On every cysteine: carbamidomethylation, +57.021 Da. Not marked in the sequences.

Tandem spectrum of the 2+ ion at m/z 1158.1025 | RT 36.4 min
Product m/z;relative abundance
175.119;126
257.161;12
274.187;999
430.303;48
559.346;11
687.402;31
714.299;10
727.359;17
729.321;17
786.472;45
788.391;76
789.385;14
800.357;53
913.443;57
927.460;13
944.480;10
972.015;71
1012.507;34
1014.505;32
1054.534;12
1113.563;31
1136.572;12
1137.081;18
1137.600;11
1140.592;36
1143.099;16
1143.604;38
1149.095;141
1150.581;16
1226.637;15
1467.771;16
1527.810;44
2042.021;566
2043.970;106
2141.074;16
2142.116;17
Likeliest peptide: VSGEASGGSVLQLVSRPSQSDVR - low, 60%
Precursor neutral mass: 2314.190 Da
Interpreted peaks: y_1 (175.119), y_2-NH3 (257.161), y_2 (274.187), b_9-H2O (714.299), y_7 (788.391), y_8-NH3 (927.460), b_11 (944.480), y_19 2+ (972.015), b_21-H2O 2+ (1012.507), y_9-NH3 (1014.505), y_10-NH3 (1113.563), precursor-H2O 2+ (1149.095), y_11-NH3 (1226.637), y_13-NH3 (1467.771), b_16 (1527.810), b_21 (2042.021), b_22 (2141.074)

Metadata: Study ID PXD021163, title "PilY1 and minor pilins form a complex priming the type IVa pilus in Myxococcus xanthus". Material from Myxococcus xanthus DK 1622 was analysed. Sample conditions: strain: DK1622 derivative. Digestion: trypsin. The peptides were measured on Q Exactive.